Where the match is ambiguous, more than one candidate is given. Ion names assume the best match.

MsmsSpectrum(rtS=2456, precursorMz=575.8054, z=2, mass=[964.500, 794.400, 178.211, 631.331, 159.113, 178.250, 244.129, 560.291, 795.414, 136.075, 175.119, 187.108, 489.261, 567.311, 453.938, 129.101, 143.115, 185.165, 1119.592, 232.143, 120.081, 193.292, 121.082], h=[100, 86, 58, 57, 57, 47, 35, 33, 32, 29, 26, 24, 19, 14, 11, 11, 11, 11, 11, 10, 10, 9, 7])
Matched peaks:
- y1, 175.119
- y2, 232.143
- y4, 489.261
- y5, 560.291
- y6, 631.331
- y7, 794.400
- y9, 964.500
- b2, 187.108
- b3, 244.129
- a2, 159.113
- immonium Y, 136.075
Proposed peptide: SVGLYAAWAGR, very high
Molecular formula: C53H79N15O14
Calculated monoisotopic mass: 1149.5931 Da

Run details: Sample species: Pyropia haitanensis. Experimental condition: material: thalli; treatment: desiccation to 5% relative water content. Digestion of the proteins employed trypsin. The mass spectrometer used was Orbitrap Fusion Lumos, with HCD as the fragmentation method.